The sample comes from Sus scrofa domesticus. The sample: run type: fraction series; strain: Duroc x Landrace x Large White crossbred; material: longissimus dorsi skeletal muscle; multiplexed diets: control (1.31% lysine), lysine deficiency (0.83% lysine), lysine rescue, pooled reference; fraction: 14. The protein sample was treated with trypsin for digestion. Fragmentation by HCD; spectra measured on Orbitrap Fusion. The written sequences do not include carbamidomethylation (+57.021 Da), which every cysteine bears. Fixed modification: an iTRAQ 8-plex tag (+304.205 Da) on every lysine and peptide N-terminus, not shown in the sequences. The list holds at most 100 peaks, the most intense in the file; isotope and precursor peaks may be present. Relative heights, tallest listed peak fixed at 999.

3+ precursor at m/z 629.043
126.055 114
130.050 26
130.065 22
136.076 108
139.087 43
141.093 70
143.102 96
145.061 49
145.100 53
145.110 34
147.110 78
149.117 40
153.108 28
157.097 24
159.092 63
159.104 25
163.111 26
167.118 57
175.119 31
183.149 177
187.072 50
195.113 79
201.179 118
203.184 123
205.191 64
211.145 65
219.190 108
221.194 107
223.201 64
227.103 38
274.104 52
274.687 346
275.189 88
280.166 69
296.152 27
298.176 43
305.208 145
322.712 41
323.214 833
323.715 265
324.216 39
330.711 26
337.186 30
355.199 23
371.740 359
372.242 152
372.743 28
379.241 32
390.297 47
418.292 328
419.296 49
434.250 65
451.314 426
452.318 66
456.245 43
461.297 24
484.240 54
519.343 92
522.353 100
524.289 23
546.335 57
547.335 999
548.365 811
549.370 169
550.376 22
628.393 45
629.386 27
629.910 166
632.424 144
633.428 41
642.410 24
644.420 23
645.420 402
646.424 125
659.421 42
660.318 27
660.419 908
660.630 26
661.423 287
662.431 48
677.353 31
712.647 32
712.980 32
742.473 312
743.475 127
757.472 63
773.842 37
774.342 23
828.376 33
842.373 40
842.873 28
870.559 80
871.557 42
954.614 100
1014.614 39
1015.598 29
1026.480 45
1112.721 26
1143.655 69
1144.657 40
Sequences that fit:
#1 LEIPISGEPPPK (99%)
Chemical formula: C73[13C]14H145N19[15N]2O24 | Backbone bonds with an ion: 10 of 11 | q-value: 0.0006 | Precursor neutral mass: 1884.107 Da | Order taken from the database: S6-G7
Peak identities:
internal SG	145.061
internal PP-CO	167.118
internal IP-CO	183.149
internal GE	187.072
internal PP	195.113
internal IP	211.145
internal EP	227.103
internal SGE	274.104
y2++	274.687
y2++ isotope	275.189
internal PIS-H2O	280.166
internal PIS	298.176
y3++	323.214
y3++ isotope	323.715
y3++ 2nd isotope	324.216
y4++	371.740
y4++ isotope	372.242
y4++ 2nd isotope	372.743
a1	390.297
b1	418.292
b1 isotope	419.296
y1	451.314
y1 isotope	452.318
internal PISGE	484.240
a2	519.343
b2	547.335
y2	548.365
y2 isotope	549.370
y2 2nd isotope	550.376
a3	632.424
a3 isotope	633.428
b3-H2O	642.410
y3	645.420
y3 isotope	646.424
b3	660.419
b3 isotope	661.423
b3 2nd isotope	662.431
y4	742.473
y4 isotope	743.475
b4	757.472
b5	870.559
b5 isotope	871.557
b7	1014.614
b8	1143.655
b8 isotope	1144.657